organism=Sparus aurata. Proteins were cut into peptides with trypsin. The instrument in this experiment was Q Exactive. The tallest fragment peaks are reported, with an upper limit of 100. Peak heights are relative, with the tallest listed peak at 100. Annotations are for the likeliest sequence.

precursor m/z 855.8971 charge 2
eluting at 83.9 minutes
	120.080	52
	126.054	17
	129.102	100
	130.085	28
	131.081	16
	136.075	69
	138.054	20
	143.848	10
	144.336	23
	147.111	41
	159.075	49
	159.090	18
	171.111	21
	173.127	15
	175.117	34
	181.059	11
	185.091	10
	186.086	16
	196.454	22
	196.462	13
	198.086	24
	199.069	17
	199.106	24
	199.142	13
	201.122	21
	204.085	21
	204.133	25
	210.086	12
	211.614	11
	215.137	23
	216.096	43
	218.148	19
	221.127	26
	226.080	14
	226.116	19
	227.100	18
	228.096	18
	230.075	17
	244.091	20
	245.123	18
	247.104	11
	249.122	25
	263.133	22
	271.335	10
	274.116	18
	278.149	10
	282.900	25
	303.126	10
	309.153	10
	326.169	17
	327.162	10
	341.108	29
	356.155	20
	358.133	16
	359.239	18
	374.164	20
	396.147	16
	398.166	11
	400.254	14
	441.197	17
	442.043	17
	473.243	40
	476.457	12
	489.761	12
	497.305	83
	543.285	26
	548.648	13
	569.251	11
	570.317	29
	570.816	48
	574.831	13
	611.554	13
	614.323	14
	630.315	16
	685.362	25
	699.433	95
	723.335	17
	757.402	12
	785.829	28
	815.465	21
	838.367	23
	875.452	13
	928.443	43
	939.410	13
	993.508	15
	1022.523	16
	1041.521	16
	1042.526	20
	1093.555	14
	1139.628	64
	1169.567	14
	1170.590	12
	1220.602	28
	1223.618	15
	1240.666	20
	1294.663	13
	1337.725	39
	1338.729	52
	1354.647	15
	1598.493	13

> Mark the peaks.
147.11: y1 +K; 204.13: y2 +G; 400.25: y4 +PV; 497.31: y5 +P; 875.45: y8 +YNT; 1022.52: y9 +F; 1093.56: y10 +A; 244.09: b2 +QD; 358.13: b3 +N; 129.10: y1-H2O; 130.09: y1-NH3; 226.08: b2-H2O; 341.11: b3-NH3; 216.10: a2; 120.08: imm. F; 136.08: imm. Y

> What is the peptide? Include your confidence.
QDNMEAFYNTPPVGK (confidence 0.99)

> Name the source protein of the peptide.
Phosphorylase b kinase regulatory subunit (PHKB, A0A671TP95), residues 1068 to 1082.

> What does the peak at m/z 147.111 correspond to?
m/z 147.111 = y1; the last residue (K), charge 1+.

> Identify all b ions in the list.
b2 and b3.